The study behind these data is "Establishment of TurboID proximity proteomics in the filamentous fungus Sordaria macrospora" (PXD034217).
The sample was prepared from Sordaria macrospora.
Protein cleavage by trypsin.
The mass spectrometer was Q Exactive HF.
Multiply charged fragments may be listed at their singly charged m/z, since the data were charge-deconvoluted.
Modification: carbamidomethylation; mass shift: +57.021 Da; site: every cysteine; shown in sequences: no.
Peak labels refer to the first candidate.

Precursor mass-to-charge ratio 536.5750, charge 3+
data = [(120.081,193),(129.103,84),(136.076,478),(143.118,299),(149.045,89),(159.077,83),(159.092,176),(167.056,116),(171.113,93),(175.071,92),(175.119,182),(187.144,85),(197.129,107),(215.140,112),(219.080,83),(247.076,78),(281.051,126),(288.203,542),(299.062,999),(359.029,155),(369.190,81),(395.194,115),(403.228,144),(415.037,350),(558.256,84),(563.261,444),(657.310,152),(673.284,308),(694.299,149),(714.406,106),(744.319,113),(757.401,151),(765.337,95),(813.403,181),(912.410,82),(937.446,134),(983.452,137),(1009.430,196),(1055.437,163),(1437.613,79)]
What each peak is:
immonium Y	136.076
a2	143.118
b2	171.113
y1	175.119
y2	288.203
PPEA internal	395.194
y3	403.228
PPEAY internal	558.256
y4	563.261
PPEAYD internal	673.284
y5	694.299
y6	765.337
y12	1437.613
Candidates, best first:
1) AVPPEAYDAMCDLR [0.90]
Modified residues: only the fixed ones | Chemical formula: C68H106N18O23S2 | Calculated mass: 1606.7120 Da | Precursor error: -5.5 ppm | Matched intensity: 41% | Bonds covered: 7 of 13 | Source protein: Hydroxymethylglutaryl-CoA synthase (SMACR_06340, A0A8S8ZYV6) | Taxon: Sordaria macrospora | Neutral mass: 1606.703 Da | Order taken from the database: A1-V2, P3-D8